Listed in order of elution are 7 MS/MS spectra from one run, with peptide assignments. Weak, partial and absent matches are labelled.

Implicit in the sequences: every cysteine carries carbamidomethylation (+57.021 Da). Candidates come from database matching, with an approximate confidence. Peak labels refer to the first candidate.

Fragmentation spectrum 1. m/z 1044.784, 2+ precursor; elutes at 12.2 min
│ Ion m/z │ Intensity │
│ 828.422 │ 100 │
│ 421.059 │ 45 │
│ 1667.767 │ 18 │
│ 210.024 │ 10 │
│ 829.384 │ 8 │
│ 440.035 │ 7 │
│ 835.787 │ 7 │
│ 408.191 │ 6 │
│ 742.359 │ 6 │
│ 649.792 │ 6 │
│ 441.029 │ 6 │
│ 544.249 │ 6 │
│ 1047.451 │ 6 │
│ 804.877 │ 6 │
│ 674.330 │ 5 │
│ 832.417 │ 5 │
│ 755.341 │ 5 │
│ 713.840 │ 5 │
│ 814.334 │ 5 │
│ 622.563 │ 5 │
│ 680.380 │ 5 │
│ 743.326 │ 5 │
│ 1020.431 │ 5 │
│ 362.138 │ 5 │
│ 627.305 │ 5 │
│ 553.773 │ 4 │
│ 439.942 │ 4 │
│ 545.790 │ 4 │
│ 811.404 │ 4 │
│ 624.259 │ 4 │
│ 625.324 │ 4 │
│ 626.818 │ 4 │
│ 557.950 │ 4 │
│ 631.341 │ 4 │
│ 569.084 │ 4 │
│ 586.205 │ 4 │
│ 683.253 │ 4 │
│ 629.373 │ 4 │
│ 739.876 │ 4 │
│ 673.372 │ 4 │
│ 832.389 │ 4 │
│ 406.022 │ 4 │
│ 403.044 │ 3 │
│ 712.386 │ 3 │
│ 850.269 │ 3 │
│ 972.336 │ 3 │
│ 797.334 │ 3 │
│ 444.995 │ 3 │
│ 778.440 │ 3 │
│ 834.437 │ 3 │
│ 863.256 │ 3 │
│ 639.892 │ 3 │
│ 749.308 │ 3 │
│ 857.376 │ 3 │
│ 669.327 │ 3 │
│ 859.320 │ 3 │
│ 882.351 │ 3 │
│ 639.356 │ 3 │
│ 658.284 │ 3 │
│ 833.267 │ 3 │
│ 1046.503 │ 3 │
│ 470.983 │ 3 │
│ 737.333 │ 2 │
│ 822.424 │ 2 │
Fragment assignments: -
Peptide candidates: unknown
Measured neutral mass: 2087.553 Da

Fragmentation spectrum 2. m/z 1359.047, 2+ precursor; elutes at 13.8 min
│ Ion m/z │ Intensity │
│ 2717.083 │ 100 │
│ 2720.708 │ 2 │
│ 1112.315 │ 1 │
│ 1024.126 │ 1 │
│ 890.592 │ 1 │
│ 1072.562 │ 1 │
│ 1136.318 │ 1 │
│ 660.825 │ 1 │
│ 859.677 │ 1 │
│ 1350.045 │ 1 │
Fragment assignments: -
Peptide candidates: unknown
Measured neutral mass: 2716.079 Da

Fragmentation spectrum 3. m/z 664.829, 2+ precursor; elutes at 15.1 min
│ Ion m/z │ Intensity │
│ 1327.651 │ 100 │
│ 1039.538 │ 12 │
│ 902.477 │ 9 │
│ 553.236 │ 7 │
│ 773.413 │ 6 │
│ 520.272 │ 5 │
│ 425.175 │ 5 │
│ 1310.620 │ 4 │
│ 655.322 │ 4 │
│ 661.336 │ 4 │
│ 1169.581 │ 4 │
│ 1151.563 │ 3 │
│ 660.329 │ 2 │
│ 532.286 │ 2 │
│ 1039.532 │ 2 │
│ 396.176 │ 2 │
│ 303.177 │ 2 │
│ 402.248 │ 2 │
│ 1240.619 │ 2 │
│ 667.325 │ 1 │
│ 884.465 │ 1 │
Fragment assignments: -
Peptide candidates: unknown
Measured neutral mass: 1327.643 Da
Part of the spectrum fits: SAEHQIEEVGAR [z=2] - 303.177 y3, 402.248 y4, 425.175 b4, 553.236 b5, 660.329 y6, 773.413 y7

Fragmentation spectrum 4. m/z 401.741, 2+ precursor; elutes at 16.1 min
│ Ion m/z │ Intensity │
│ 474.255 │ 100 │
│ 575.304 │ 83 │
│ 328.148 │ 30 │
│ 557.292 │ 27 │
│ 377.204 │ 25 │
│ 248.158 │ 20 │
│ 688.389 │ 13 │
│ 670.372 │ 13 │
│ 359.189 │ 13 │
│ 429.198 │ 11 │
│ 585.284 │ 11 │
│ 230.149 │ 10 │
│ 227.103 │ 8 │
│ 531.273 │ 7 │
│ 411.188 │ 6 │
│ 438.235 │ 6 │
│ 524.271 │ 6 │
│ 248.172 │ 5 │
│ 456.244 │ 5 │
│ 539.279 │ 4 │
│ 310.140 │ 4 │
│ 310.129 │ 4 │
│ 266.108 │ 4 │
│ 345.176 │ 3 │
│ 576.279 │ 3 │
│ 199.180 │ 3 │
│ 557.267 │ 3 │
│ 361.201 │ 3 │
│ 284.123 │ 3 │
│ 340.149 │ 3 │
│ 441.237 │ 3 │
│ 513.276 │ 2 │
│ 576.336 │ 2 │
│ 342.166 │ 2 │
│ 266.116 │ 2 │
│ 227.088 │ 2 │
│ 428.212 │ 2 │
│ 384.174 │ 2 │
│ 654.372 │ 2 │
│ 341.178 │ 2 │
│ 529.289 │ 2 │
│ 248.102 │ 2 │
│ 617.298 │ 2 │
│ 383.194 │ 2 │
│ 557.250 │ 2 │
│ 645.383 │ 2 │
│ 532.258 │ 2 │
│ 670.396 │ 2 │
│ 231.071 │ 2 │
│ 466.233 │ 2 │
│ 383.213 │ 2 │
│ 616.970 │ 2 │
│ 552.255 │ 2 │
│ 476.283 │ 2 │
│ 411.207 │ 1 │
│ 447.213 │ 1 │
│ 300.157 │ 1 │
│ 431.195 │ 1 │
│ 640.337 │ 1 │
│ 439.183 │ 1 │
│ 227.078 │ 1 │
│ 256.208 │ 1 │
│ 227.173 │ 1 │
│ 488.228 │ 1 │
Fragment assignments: -
Peptide candidates: no peptide assigned
Measured neutral mass: 801.467 Da

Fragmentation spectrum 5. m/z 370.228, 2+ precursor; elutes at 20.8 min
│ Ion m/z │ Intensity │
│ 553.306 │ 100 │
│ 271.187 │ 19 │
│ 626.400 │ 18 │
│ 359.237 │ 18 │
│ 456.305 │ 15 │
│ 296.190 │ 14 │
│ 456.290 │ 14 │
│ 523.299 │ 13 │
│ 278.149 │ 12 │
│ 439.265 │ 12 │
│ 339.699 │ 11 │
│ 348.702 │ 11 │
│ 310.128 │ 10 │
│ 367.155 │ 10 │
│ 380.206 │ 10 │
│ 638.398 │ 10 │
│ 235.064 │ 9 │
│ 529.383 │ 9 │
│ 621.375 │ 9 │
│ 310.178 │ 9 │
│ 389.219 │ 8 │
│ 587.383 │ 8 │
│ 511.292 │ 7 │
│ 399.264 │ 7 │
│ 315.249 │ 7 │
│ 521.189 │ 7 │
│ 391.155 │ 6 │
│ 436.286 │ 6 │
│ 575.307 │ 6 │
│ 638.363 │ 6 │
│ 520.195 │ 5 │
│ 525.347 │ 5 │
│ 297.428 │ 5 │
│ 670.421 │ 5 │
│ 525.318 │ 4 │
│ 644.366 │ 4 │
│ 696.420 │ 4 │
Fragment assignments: 525.318 y5, 621.375 y6-NH3, 638.398 y6
Peptide candidates:
#1 TLPPGVR (tentative, 55%)
Measured neutral mass: 738.441 Da

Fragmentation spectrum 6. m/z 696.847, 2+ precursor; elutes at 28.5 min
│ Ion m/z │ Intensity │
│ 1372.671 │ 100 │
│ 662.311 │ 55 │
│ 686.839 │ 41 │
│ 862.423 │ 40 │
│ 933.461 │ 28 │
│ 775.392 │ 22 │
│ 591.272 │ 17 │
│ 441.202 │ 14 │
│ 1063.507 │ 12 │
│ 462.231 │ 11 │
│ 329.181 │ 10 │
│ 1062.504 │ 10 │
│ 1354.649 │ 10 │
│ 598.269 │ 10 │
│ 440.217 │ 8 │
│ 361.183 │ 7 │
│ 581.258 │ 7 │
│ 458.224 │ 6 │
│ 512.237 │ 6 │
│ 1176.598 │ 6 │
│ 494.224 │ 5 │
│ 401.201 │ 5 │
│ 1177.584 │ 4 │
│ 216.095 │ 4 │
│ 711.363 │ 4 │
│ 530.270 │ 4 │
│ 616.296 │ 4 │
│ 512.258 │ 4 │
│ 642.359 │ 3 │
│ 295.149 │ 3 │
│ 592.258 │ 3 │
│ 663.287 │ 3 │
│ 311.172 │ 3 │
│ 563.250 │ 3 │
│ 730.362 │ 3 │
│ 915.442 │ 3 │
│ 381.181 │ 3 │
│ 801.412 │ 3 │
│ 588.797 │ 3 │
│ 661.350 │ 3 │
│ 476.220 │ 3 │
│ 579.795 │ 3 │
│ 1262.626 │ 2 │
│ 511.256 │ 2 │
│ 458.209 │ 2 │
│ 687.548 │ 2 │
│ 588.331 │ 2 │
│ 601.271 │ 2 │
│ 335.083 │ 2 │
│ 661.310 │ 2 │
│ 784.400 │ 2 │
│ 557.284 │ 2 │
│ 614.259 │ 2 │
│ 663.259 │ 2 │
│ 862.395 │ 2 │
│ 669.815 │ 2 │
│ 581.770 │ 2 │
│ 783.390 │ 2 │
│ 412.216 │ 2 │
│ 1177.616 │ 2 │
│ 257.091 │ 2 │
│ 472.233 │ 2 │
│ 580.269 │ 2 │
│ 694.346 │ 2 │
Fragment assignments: -
Peptide candidates: none found
Measured neutral mass: 1391.679 Da
Part of the spectrum fits: QSLEASLAETEGR [z=2] - 329.181 b3, 361.183 y3, 458.224 b4, 462.231 y4, 591.272 y5, 616.296 b6, 662.311 y6, 775.392 y7, 862.423 y8, 933.461 y9, 1062.504 y10, 1262.626 y12

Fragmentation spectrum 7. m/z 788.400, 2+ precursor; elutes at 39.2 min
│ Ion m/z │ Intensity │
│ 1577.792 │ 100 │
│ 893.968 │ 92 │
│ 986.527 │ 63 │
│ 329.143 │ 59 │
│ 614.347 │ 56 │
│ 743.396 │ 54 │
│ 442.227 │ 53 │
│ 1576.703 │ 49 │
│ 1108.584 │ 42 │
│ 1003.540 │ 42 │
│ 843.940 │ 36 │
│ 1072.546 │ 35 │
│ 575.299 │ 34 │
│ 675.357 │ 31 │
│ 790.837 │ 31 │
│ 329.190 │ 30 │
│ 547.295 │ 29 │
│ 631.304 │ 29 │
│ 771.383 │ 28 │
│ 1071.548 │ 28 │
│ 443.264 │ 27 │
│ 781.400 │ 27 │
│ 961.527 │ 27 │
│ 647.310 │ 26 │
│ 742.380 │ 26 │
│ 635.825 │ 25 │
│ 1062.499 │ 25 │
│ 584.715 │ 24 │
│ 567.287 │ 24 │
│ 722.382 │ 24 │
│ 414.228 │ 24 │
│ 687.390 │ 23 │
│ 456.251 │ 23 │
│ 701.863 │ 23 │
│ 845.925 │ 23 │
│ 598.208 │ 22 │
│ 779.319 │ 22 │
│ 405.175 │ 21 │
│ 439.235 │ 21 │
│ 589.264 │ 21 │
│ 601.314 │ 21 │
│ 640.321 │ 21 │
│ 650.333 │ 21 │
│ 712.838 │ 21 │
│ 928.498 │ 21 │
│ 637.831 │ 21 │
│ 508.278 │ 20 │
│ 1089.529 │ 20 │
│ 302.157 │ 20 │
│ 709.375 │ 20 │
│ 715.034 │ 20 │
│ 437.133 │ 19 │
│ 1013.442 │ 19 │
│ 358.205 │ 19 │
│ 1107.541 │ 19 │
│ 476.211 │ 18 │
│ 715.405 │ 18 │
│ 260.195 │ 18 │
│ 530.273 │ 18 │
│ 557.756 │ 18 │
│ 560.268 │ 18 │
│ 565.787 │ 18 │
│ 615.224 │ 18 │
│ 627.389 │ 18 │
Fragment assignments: -
Peptide candidates: no reliable match
Measured neutral mass: 1574.785 Da

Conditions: The biological source of the sample is Caulobacter vibrioides NA1000. Conditions of this sample: strain: NA1000; medium: PYE. Protease for the digest: trypsin. The spectra were recorded on timsTOF Pro.